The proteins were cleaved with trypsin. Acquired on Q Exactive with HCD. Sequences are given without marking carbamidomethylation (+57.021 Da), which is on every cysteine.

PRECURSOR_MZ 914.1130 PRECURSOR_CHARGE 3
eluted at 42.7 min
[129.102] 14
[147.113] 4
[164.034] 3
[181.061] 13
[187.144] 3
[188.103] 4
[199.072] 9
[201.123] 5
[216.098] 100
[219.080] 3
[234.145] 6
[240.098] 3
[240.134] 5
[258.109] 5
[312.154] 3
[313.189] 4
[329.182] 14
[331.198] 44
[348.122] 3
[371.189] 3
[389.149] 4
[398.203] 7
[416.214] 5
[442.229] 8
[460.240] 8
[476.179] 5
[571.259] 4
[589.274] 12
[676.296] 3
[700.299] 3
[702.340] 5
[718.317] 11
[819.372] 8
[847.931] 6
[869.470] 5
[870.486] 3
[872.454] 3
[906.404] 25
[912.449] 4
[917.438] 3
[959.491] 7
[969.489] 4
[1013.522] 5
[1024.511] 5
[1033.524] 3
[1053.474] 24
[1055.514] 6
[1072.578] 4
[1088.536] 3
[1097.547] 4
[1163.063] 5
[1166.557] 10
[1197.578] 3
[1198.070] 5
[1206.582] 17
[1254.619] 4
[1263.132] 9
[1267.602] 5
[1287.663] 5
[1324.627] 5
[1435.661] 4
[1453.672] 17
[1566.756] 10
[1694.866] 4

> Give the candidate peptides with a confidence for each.
* SQISMEQLEKLQ(+0.98)GTLFSTEEEPSK 99%

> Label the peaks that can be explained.
129.102 is y1-H2O | 147.113 is y1 | 188.103 is a2 | 199.072 is b2-NH3 | 201.123 is internal IS | 216.098 is b2 | 219.080 is internal SM | 234.145 is y2 | 240.098 is internal EQ-H2O | 258.109 is internal EQ | 312.154 is b3-NH3 | 313.189 is y3-H2O | 329.182 is b3 | 331.198 is y3 | 348.122 is internal SME | 389.149 is internal MEQ | 398.203 is b4-H2O | 416.214 is b4 | 442.229 is y4-H2O | 460.240 is y4 | 476.179 is internal SMEQ | 676.296 is b6 | 819.372 is y7 | 847.931 is y15²⁺ | 906.404 is y8 | 912.449 is y16²⁺ | 917.438 is b8 | 1024.511 is y18-NH3²⁺ | 1053.474 is y9 | 1088.536 is y19-H2O²⁺ | 1097.547 is y19²⁺ | 1163.063 is y20²⁺ | 1166.557 is y10 | 1197.578 is y21-H2O²⁺ | 1198.070 is y21-NH3²⁺ | 1206.582 is y21²⁺ | 1267.602 is y11 | 1287.663 is b11 | 1324.627 is y12 | 1435.661 is y13-H2O | 1453.672 is y13 | 1566.756 is y14

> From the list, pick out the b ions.
b2, b3, b4, b6, b8 and b11.

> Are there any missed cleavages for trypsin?
1 left uncut: after K10.